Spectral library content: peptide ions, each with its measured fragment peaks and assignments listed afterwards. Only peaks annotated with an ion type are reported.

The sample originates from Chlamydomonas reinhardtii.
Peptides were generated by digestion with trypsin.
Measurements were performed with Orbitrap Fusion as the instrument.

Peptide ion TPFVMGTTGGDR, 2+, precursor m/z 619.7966
120.081 = 366 <imm(F)>
171.113 = 127 <a2>
175.119 = 185 <y1>
199.108 = 100 <b2>
217.133 = 101 <internal PF-CO>
245.128 = 188 <internal PF>
346.176 = 413 <b3>
417.248 = 117 <a4>
445.244 = 168 <b4>
569.271 = 176 <y11++>
606.284 = 89 <y6>
610.785 = 93 <precursor-H2O++>
663.306 = 585 <y7>
776.336 = 85 <y8-H2O>
794.346 = 999 <y8>
893.413 = 547 <y9>
1040.485 = 247 <y10>
Estimated confidence: confident, 99%

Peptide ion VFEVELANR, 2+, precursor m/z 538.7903
86.097 = 63 <imm(L/I)>
102.055 = 56 <imm(E)>
120.081 = 857 <imm(F)>
158.092 = 35 <y1-NH3>
175.119 = 122 <y1>
186.089 = 13 <internal AN>
201.122 = 57 <internal EV-CO>
211.107 = 31 <internal EV-H2O>
219.149 = 999 <a2>
229.118 = 67 <internal EV>
243.133 = 11 <internal EL>
247.143 = 484 <b2>
249.122 = 92 <internal FE-CO>
272.135 = 64 <y2-NH3>
277.118 = 202 <internal FE>
289.160 = 59 <y2>
340.149 = 12 <internal EVE-H2O>
343.171 = 44 <y3-NH3>
348.189 = 15 <a3>
358.163 = 33 <internal EVE>
360.197 = 173 <y3>
376.185 = 214 <b3>
456.256 = 25 <y4-NH3>
473.282 = 390 <y4>
505.228 = 13 <internal FEVE>
584.311 = 58 <y5-H2O>
602.323 = 521 <y5>
684.368 = 13 <y6-NH3>
701.392 = 688 <y6>
812.422 = 142 <y7-H2O>
813.415 = 63 <y7-NH3>
830.434 = 914 <y7>
977.506 = 155 <y8>
Estimated confidence: confident, 99%

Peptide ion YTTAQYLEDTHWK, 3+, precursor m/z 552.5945
136.076 = 999 <imm(Y)>
147.113 = 95 <y1>
173.092 = 74 <internal TA>
200.103 = 110 <internal AQ>
203.102 = 67 <internal TT>
237.123 = 371 <a2>
265.118 = 126 <b2>
301.150 = 83 <internal TAQ>
333.191 = 137 <y2>
464.729 = 66 <y7++>
546.592 = 70 <precursor-H2O+++>
571.298 = 97 <y4>
601.285 = 173 <y9-H2O++>
610.290 = 96 <y9++>
645.809 = 106 <y10++>
686.325 = 229 <y5>
696.334 = 306 <y11++>
710.315 = 78 <b6-H2O>
728.323 = 72 <b6>
746.855 = 98 <y12++>
747.360 = 116 <y12++ iso1>
797.360 = 77 <y6-H2O>
815.369 = 272 <y6>
928.454 = 118 <y7>
1091.516 = 270 <y8>
Estimated confidence: confident, 99%

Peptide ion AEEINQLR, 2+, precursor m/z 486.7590
84.045 = 83 <imm(E-H2O)>
86.097 = 270 <imm(L/I)>
101.072 = 20 <imm(Q)>
102.055 = 358 <imm(E)>
173.092 = 999 <a2>
175.119 = 219 <y1>
201.087 = 808 <b2>
241.081 = 35 <internal EE-H2O>
243.108 = 30 <internal NQ>
259.091 = 34 <internal EE>
271.177 = 22 <y2-NH3>
288.202 = 176 <y2>
330.129 = 197 <b3>
356.192 = 27 <internal INQ>
416.262 = 138 <y3>
513.276 = 91 <y4-NH3>
530.303 = 762 <y4>
626.359 = 24 <y5-NH3>
643.386 = 567 <y5>
754.413 = 82 <y6-H2O>
772.430 = 791 <y6>
Estimated confidence: confident, 99%